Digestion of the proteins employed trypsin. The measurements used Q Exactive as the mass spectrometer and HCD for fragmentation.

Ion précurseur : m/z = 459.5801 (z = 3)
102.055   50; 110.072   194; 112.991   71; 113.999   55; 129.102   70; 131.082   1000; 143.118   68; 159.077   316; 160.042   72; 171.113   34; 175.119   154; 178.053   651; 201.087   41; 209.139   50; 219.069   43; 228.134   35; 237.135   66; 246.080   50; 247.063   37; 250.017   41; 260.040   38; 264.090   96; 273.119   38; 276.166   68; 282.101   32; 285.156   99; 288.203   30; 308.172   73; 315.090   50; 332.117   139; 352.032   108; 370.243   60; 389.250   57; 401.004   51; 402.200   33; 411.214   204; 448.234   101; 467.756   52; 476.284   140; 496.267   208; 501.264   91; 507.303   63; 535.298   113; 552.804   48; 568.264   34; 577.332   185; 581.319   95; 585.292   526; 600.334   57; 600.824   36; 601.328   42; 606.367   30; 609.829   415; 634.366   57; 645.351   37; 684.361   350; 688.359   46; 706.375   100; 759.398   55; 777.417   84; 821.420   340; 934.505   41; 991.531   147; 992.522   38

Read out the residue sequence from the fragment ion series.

Converting the precursor at m/z 459.5801 (3+) to neutral mass gives 1375.718 Da.

The y series goes from the C-terminus, and its starting value is water plus a proton (19.018):
y1 175.119: +156.101 = R
y2 288.203: +113.084 = L/I
y3 448.234: +160.031 = C(+57.02)
y4 585.292: +137.058 = H
y5 684.361: +99.069 = V
y6 821.420: +137.059 = H
y7 934.505: +113.085 = L/I
y8 991.531: +57.026 = G
Mass difference, last y ion to MH+: 385.19 = a gap (residues unknown)

b ladder from the N-terminus, baseline proton = 1.007:
b2 159.077: +158.070 = possibly A + S, or G + T
b ion 273.119: +114.042 = possibly N, or G + G

b 273.119 plus y 991.531 differs from the neutral mass plus two protons by 113.08 = L/I

Putting the steps together: {158.070}{114.042}LGLHVHC[Carbamidomethyl]LR. This is not a full sequence. Read L as L or I.

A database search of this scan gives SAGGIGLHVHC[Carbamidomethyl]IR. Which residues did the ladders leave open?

Gap 158.070 -> SA (158.069)
Gap 114.042 -> GG (114.043)
Whole peptide: calculated 1375.714 Da, measured 1375.718.

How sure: confident, 99%
Assignments:
110.072	Imm-H
131.082	a2
143.118	int(GI-CO)
159.077	b2
171.113	int(GI)
175.119	y1
209.139	int(HV-CO)
228.134	int(GGI)
237.135	int(HV)
273.119	b4
285.156	int(GGIG)
288.203	y2
308.172	int(GLH)
411.214	y6++
448.234	y3
467.756	y7++
496.267	y8++
552.804	y9++
568.264	y4-NH3
581.319	y10++
585.292	y4
609.829	y11++
645.351	y12++
684.361	y5
821.420	y6
934.505	y7
991.531	y8